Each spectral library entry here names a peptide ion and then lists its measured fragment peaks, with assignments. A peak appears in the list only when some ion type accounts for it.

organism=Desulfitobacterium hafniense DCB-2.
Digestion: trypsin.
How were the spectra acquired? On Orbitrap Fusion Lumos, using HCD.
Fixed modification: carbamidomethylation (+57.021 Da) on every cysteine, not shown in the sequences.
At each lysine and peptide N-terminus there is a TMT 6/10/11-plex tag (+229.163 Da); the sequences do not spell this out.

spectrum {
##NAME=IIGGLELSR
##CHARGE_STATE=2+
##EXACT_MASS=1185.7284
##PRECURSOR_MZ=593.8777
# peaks
102.056 [51] E immonium;
112.088 [37] R-NH3 immonium;
158.094 [151] y_1-NH3;
171.115 [38] IG internal;
175.121 [454] y_1;
201.126 [33] LS internal;
215.141 [35] LE-CO internal;
228.137 [111] IGG internal;
230.173 [999] tag ion;
243.137 [62] LE internal;
245.127 [214] y_2-NH3;
262.154 [81] y_2;
300.159 [36] GLE internal;
315.263 [404] a_1;
329.186 [27] y_6-NH3^2;
341.222 [49] IGGL internal;
343.258 [505] b_1;
357.181 [131] GGLE internal;
357.229 [29] y_3-H2O;
358.213 [96] y_3-NH3;
375.239 [291] y_3;
428.349 [41] a_2;
456.344 [188] b_2;
504.284 [40] y_4;
513.366 [113] b_3;
542.393 [27] a_4;
570.388 [448] b_4;
584.873 [118] p-H2O^2;
655.478 [170] a_5;
674.391 [74] y_6;
683.473 [403] b_5;
714.386 [42] y_7-NH3;
731.413 [369] y_7;
784.522 [134] a_6;
812.517 [728] b_6;
826.488 [35] y_8-H2O;
827.473 [34] y_8-NH3;
844.498 [673] y_8;
897.608 [31] a_7;
925.602 [113] b_7
}
Probability correct: 0.99

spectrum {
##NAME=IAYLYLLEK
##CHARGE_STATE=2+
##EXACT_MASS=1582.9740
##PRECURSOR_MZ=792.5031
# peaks
230.172 [999] tag ion;
315.263 [261] a_1;
343.258 [295] b_1;
376.279 [249] y_1;
414.295 [462] b_2;
505.323 [210] y_2;
549.365 [165] a_3;
577.360 [451] b_3;
618.409 [263] y_3;
662.450 [90] a_4;
690.446 [297] b_4;
731.496 [144] y_4;
853.511 [307] b_5;
894.558 [261] y_5;
966.598 [178] b_6;
1007.641 [196] y_6;
1079.674 [96] b_7;
1241.751 [169] y_8
}
Probability correct: 0.99

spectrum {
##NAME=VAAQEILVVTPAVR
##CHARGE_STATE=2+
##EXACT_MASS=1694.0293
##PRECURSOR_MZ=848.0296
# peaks
141.103 [46] PA-CO internal;
169.098 [79] PA internal;
175.120 [207] y_1;
230.172 [999] tag ion;
257.163 [64] y_2-NH3;
258.110 [57] QE internal;
268.168 [54] PAV internal;
301.246 [364] a_1;
329.148 [47] AQE internal;
329.241 [397] b_1;
371.196 [45] QEI internal;
372.284 [48] a_2;
400.186 [98] AAQE internal;
400.279 [319] b_2;
425.254 [154] y_4-NH3;
442.281 [168] y_4;
471.317 [209] b_3;
543.329 [55] y_5;
571.381 [62] a_4;
599.377 [208] b_4;
642.398 [70] y_6;
700.424 [70] a_5;
728.420 [521] b_5;
741.468 [100] y_7;
813.508 [47] a_6;
841.505 [288] b_6;
854.552 [121] y_8;
954.589 [306] b_7;
967.637 [164] y_9;
1053.659 [156] b_8;
1096.681 [138] y_10;
1152.728 [53] b_9;
1207.715 [49] y_11-NH3;
1224.739 [149] y_11;
1295.776 [193] y_12;
1366.814 [406] y_13
}
Probability correct: 0.99

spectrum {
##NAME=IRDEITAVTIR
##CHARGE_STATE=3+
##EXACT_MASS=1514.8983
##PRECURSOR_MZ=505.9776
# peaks
102.056 [174] E immonium;
158.094 [217] y_1-NH3;
175.121 [999] y_1;
230.173 [717] tag ion;
271.180 [176] y_2-NH3;
307.699 [497] b_3^2;
372.222 [410] b_4^2;
389.256 [274] y_3;
479.289 [199] b_6^2;
488.325 [315] y_4;
514.808 [500] b_7^2;
515.309 [599] b_7^2 iso1;
559.363 [442] y_5;
564.342 [237] b_8^2;
564.844 [326] b_8^2 iso1;
597.364 [472] b_3-NH3;
605.861 [173] b_9-H2O^2;
660.412 [600] y_6;
726.408 [529] b_4-NH3;
773.498 [185] y_7;
902.541 [116] y_8;
903.544 [131] y_8 iso1;
1028.606 [124] b_7;
1029.609 [147] b_7 iso1
}
Probability correct: 0.99

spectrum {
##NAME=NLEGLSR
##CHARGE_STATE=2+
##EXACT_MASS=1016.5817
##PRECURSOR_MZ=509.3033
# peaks
102.056 [81] E immonium;
112.088 [107] R-NH3 immonium;
158.094 [334] y_1-NH3;
175.121 [948] y_1;
201.125 [52] LS internal;
230.172 [785] tag ion;
245.127 [325] y_2-NH3;
262.153 [93] y_2;
300.158 [81] LEG internal;
316.221 [104] a_1;
344.217 [465] b_1;
415.234 [83] y_4-NH3;
429.307 [160] a_2;
432.260 [515] y_4;
457.302 [350] b_2;
500.298 [173] p-H2O^2;
500.792 [94] p-NH3^2;
543.293 [56] y_5-H2O;
558.350 [97] a_3;
561.304 [144] y_5;
586.345 [468] b_3;
643.367 [999] b_4;
674.389 [212] y_6;
728.457 [279] a_5;
756.452 [371] b_5;
843.486 [96] b_6
}
Probability correct: 0.99